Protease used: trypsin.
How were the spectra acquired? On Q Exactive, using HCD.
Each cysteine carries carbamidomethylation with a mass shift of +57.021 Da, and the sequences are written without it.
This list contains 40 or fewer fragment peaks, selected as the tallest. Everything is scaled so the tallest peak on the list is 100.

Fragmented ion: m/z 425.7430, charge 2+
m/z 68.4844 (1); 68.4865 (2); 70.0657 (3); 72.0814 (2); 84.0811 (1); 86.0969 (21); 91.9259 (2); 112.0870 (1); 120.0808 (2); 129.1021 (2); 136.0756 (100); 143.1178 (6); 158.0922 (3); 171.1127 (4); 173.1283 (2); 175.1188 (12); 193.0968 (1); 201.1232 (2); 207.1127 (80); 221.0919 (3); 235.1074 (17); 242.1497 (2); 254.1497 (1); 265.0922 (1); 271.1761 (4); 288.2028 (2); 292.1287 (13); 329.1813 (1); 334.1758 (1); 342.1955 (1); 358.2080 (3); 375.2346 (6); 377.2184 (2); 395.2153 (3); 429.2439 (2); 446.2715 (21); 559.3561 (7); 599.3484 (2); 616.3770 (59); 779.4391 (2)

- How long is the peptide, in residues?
  8 residues long.

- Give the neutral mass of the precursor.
  849.471 Da, which is the difference m/z − 1.00728 multiplied by 2.

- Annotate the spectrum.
  136.0756 = Y immonium | 207.1127 = a2 | 616.3770 = y6 | 86.0969 = L/I immonium | 446.2715 = y4 | 235.1074 = b2 | 292.1287 = b3 | 175.1188 = y1 | 559.3561 = y5 | 375.2346 = y3 | 143.1178 = int(GL-CO) | 271.1761 = y2-NH3 | 171.1127 = int(GL) | 158.0922 = y1-NH3 | 221.0919 = int(YG) | 358.2080 = y3-NH3 | 242.1497 = int(GLA) | 779.4391 = y7 | 201.1232 = int(SL) | 173.1283 = int(SL-CO) | 429.2439 = y4-NH3 | 288.2028 = y2 | 599.3484 = y6-NH3 | 329.1813 = int(GLAS) | 112.0870 = R-NH3 immonium | 334.1758 = int(YGL) | 193.0968 = int(YG-CO)

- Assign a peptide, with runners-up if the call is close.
  AYGLASLR
Probability: 99%

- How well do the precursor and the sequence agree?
  The deviation from the calculated m/z of 425.7427 is +0.7 ppm.

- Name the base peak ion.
  The ion Y immonium accounts for m/z 136.0756: the immonium ion of tyrosine.

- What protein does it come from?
  Histidinol-phosphate aminotransferase (hisC1, L7VH26, Thermoclostridium stercorarium), residues 225 to 232.